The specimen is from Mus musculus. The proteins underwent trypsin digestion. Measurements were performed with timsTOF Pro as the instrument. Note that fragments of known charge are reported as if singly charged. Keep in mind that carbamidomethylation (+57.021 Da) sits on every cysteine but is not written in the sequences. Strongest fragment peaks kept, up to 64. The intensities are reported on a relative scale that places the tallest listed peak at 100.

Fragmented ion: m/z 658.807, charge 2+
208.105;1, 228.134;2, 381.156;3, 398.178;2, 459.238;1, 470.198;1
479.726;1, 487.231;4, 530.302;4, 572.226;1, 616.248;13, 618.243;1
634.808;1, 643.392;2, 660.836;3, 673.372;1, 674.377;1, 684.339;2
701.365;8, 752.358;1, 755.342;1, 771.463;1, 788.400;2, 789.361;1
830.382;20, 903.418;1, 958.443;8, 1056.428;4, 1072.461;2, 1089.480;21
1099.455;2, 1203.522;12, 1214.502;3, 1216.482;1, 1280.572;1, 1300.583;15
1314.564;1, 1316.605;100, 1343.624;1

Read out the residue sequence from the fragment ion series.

Precursor at m/z 658.807 and 2+, hence neutral mass 1315.599 Da.

From the C-terminus, the y series, with water plus one proton (19.018) as its origin:
y 398.178: +379.160 = a stretch that the mass alone does not identify
y 616.248: +218.070 = perhaps A + M(+15.99), or M + S (order unknown)
y 830.382: +214.134 = perhaps L/I + T (order unknown)
y 958.443: +128.061 = Q
y 1089.480: +131.037 = M
y 1203.522: +114.042 = N
How far from the last y ion to MH+? 113.08 = L/I

In the b series, reading runs from the N-terminus and begins at a proton (1.007):
b2 228.134: +227.127 = perhaps A + R, or L/I + N, or Q + V (order unknown)
b4 487.231: +259.097 = perhaps C(+57.02) + V, or M + Q (order unknown)
b 701.365: +214.134 = perhaps L/I + T (order unknown)
b 788.400: +87.035 = S

Given the precursor mass, the b ion at 788.400 and the y ion at 398.178 break bonds that are 131.04 apart: M

What the steps support is LNMQ[gap 214.134]SM[gap 379.160]; they leave the rest open. Leu and Ile weigh the same, so both are written L.

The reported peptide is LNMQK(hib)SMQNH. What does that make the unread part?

K(hib) accounts for the 214.134 gap (calc. 214.132).
QNH accounts for the 379.160 gap (calc. 379.160).
The whole peptide comes to 1315.601 Da, against 1315.599 measured.

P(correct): 90%
Peak annotations: 398.178 is y3; 616.248 is y5; 830.382 is y6; 958.443 is y7; 479.726 is y7(2+); 1089.480 is y8; 1203.522 is y9; 228.134 is b2; 487.231 is b4; 701.365 is b5; 788.400 is b6; 381.156 is y3-NH3; 1072.461 is y8-NH3; 684.339 is b5-NH3; 459.238 is a4; 673.372 is a5; 1316.605 is p